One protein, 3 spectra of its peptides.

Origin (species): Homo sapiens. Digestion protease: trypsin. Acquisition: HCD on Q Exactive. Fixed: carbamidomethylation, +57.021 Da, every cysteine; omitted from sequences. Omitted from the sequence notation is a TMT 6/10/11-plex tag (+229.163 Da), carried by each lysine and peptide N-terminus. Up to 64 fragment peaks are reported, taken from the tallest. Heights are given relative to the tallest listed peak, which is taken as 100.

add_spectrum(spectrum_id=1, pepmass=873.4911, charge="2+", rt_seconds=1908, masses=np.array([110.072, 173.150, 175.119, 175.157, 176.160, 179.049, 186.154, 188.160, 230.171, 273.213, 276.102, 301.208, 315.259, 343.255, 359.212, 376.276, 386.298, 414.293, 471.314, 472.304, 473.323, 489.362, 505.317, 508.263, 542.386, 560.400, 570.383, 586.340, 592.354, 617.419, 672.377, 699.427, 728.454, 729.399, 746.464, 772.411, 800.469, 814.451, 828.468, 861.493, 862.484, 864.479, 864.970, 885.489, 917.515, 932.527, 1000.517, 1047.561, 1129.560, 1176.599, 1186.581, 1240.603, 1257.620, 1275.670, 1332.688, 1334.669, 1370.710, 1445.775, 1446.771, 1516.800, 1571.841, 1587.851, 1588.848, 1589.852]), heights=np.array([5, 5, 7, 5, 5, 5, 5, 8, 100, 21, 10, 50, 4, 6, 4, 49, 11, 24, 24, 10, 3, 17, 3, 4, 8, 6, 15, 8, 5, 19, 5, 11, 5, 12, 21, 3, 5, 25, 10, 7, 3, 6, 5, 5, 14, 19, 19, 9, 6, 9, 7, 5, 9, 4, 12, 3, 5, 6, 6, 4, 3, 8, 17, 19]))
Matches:
- AIGVEDADEGALK: very strong
Labelled peaks: y(1) +K (376.276); y(2) +L (489.362); y(3) +A (560.400); y(4) +G (617.419); y(5) +E (746.464); y(6) +D (861.493); y(7) +A (932.527); y(8) +D (1047.561); y(9) +E (1176.599); y(10) +V (1275.670); y(11) +G (1332.688); y(12) +I (1445.775); b(1) +A (301.208); b(2) +I (414.293); b(3) +G (471.314); b(4) +V (570.383); b(5) +E (699.427); b(6) +D (814.451); b(7) +A (885.489); b(8) +D (1000.517); b(9) +E (1129.560); b(10) +G (1186.581); b(11) +A (1257.620); b(12) +L (1370.710); y(3)-H2O (542.386); y(5)-H2O (728.454); a(1) (273.213); a(2) (386.298); p-H2O^2 (864.479); p-NH3^2 (864.970); intact tag (230.171); y(12) 13C (1446.771)

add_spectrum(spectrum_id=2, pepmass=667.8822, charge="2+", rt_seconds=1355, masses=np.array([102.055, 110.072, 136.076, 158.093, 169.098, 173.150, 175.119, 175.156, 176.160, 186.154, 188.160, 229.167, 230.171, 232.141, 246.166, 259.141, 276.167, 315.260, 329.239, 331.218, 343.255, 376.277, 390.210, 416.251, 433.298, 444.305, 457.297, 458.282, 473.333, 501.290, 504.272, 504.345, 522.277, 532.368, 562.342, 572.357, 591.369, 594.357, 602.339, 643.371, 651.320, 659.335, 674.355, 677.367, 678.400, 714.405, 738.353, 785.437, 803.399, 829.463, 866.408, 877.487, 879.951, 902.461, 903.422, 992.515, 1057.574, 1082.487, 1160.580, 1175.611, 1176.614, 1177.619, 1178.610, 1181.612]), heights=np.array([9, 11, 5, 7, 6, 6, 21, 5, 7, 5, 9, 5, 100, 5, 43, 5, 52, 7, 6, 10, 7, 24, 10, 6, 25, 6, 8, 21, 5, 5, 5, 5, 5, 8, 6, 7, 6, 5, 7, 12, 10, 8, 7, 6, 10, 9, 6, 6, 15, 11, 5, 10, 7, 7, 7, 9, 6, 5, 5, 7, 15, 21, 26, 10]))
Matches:
- IDSEEVGK: very strong
Labelled peaks: y(1) +K (376.277); y(2) +G (433.298); y(3) +V (532.368); y(6) +SEE (877.487); y(7) +D (992.515); b(1) +I (343.255); b(2) +D (458.282); b(4) +SE (674.355); b(5) +E (803.399); b(6) +V (902.461); a(1) (315.260); immonium E (102.055); intact tag (230.171)

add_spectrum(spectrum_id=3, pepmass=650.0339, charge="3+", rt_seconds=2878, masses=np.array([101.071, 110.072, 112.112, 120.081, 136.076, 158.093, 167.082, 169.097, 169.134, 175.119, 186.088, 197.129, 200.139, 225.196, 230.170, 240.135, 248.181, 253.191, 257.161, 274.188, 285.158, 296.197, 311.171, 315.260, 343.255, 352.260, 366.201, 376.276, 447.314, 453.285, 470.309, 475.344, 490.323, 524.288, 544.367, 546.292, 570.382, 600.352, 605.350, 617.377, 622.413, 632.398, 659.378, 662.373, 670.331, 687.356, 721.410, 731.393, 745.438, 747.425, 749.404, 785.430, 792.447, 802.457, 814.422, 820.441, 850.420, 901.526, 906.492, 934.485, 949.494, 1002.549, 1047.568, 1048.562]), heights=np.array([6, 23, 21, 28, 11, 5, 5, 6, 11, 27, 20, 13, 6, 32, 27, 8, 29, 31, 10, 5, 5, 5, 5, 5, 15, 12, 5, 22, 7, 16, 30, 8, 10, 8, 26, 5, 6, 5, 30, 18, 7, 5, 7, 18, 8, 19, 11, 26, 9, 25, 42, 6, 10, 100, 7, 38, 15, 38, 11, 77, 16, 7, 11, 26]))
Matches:
- LFDGSANLVGQFPVVR: very strong
Labelled peaks: y(1) +R (175.119); y(2) +V (274.188); y(4) +PV (470.309); y(5) +F (617.377); y(6) +Q (745.438); y(7) +G (802.457); y(8) +V (901.526); y(11)^2 +ANL (600.352); b(1) +L (343.255); b(2) +F (490.323); b(3) +D (605.350); b(4) +G (662.373); b(5) +S (749.404); b(6) +A (820.441); b(7) +N (934.485); b(8) +L (1047.568); y(1)-NH3 (158.093); y(2)-NH3 (257.161); y(4)-NH3 (453.285); y(7)-NH3 (785.430); b(5)-H2O (731.393); a(1) (315.260); a(5) (721.410); a(6) (792.447); a(7) (906.492); PV-CO internal (169.134); AN internal (186.088); PV internal (197.129); VGQ internal (285.158); PVV internal (296.197); immonium Q (101.071); immonium F (120.081); intact tag (230.170)

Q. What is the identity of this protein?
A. Collagen alpha-3(VI) chain (COL6A3, P12111).